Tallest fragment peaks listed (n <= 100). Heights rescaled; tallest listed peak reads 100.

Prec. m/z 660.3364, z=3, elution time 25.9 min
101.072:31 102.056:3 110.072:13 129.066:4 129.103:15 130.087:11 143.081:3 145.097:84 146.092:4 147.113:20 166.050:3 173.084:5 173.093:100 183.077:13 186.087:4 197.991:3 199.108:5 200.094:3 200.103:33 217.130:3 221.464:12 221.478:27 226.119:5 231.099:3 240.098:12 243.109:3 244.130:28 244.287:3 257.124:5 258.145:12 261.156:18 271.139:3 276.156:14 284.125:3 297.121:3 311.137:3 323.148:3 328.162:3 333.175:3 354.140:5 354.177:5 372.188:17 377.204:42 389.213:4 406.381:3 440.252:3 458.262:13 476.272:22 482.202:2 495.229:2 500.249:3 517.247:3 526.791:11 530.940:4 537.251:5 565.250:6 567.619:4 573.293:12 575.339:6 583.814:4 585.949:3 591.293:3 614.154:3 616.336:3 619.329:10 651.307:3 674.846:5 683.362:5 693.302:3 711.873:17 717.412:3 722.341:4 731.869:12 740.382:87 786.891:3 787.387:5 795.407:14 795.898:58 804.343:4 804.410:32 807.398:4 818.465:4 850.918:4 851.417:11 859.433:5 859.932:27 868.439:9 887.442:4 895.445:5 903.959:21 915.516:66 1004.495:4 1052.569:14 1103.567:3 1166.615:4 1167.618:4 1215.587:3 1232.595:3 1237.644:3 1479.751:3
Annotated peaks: 147.113 = y1, 276.156 = y2, 377.204 = y3, 476.272 = y4, 575.339 = y5, 717.412 = y7, 818.465 = y8, 915.516 = y9, 458.262 = y9^2, 1052.569 = y10, 526.791 = y10^2, 1166.615 = y11, 583.814 = y11^2, 1237.644 = y12, 619.329 = y12^2, 683.362 = y13^2, 711.873 = y14^2, 1479.751 = y15, 740.382 = y15^2, 804.410 = y16^2, 868.439 = y17^2, 903.959 = y18^2, 173.093 = b2, 244.130 = b3, 372.188 = b4, 500.249 = b5, 129.103 = y1-H2O, 130.087 = y1-NH3, 258.145 = y2-H2O, 674.846 = y13-NH3^2, 731.869 = y15-NH3^2, 795.407 = y16-H2O^2, 795.898 = y16-NH3^2, 859.433 = y17-H2O^2, 859.932 = y17-NH3^2, 895.445 = y18-NH3^2, 226.119 = b3-H2O, 354.177 = b4-H2O, 145.097 = a2, 143.081 = internal-AA, 186.087 = internal-QG, 199.108 = internal-PT, 200.103 = internal-AQ, 231.099 = internal-TE, 243.109 = internal-QGG, 257.124 = internal-QQ, 271.139 = internal-AAQ, 323.148 = internal-ANH, 328.162 = internal-AQQ, 440.252 = internal-PTAAV, 101.072 = imm Q, 102.056 = imm E, 110.072 = imm H, 1167.618 = y11 iso1
Candidates: {"TAAQQGGQANHPTAAVVTEK": "high, 99%"}
Mods: none
Chemical formula: C82H135N27O30
Monoisotopic mass: 1977.9868 Da
Mass error: +0.3 ppm
Share of listed intensity explained: 79%
Bond coverage: 17 of 19
Protein match: Signal transducer and activator of transcription 3 (STAT3, P40763)
Order not fixed by the main ion series: T1-A2

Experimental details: Taxonomy: Homo sapiens. Fragmented using HCD.